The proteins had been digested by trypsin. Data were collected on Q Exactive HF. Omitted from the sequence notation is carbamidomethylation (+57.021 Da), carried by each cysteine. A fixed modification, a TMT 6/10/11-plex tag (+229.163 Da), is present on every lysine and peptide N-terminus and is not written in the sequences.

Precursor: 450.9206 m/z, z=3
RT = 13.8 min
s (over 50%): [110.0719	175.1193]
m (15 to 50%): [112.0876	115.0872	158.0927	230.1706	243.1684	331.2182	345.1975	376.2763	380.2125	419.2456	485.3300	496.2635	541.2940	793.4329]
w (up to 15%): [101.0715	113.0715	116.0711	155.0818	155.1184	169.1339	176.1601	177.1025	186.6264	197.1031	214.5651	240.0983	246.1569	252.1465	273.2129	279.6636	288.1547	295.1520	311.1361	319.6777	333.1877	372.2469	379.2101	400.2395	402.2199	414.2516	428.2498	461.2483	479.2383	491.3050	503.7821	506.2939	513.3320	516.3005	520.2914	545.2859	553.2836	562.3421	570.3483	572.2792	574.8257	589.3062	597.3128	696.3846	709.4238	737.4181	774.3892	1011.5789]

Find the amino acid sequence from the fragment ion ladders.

The neutral mass of the precursor (m/z 450.9206, 3+) is 1349.740 Da.

y fragments, read from the C-terminus, starting with one water and one proton (19.018):
y1 175.1193: +156.1015 = R
y 496.2635: +321.1442 = an unread stretch
y 597.3128: +101.0493 = T
y 696.3846: +99.0718 = V
y 793.4329: +97.0483 = P
What remains between the final y ion and the whole peptide (MH+)? 557.31 = an unread stretch

The b series goes from the N-terminus, and its starting value is a proton (1.007):
b1 345.1975: +344.1902 = D with the terminal +229.16
b2 402.2199: +57.0224 = G

Joining the ladders at b 402.2199 and y 793.4329: 156.10 = R

These singly charged ions give only part of the sequence: DGRPVT<gap 321.1442>R.

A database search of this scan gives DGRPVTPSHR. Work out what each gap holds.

321.1442: PSH, 321.144 by calculation
Total: 1349.737 Da calculated, 1349.740 Da from the precursor.

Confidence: confident
Fragment matches: 110.0719 -> immonium H, 112.0876 -> immonium R-NH3, 158.0927 -> y1-NH3, 175.1193 -> y1, 230.1706 -> whole tag, 279.6636 -> b3++, 295.1520 -> y2-NH3, 319.6777 -> b4-NH3++, 345.1975 -> b1, 402.2199 -> b2, 419.2456 -> b6-H2O++, 428.2498 -> b6++, 479.2383 -> y4-NH3, 496.2635 -> y4, 503.7821 -> y9++, 520.2914 -> b8++, 541.2940 -> b3-NH3, 597.3128 -> y5, 696.3846 -> y6, 737.4181 -> b5-NH3, 793.4329 -> y7